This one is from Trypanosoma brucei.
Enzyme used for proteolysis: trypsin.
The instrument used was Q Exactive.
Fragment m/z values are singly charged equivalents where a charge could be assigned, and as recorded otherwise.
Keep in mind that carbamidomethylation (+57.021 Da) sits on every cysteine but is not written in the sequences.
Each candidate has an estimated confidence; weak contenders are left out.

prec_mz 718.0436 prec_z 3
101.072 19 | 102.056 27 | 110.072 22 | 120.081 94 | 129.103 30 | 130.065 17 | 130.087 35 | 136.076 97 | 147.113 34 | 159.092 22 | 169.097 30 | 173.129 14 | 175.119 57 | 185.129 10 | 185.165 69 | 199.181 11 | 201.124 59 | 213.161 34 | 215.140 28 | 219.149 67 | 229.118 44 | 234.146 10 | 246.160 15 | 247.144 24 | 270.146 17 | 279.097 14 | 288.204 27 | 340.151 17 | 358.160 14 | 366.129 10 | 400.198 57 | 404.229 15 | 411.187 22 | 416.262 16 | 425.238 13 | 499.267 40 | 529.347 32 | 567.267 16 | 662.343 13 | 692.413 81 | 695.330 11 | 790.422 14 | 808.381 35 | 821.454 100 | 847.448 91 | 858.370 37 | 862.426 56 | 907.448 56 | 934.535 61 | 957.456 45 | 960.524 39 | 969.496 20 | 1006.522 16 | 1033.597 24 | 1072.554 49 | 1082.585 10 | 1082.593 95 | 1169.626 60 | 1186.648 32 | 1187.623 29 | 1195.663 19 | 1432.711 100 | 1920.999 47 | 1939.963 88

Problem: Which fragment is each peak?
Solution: 147.113 [y1], 234.146 [y2], 567.267 [y5], 695.330 [y6], 858.370 [y7], 957.456 [y8], 1939.963 [y16], 213.161 [b2], 969.496 [b8], 1082.585 [b9], 1195.663 [b10], 129.103 [y1-18], 130.087 [y1-17], 185.165 [a2], 101.072 [imm(Q)], 102.056 [imm(E)], 136.076 [imm(Y)]

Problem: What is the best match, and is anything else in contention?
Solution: VLNEERVELIVYQMMASK 99%

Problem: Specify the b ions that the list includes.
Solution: b2, b8, b9 and b10.

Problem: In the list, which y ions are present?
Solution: y1, y2, y5, y6, y7, y8 and y16.

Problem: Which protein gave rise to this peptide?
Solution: Kinesin-like protein (Tb06.28P18.680, Q585N4), residues 590 to 607.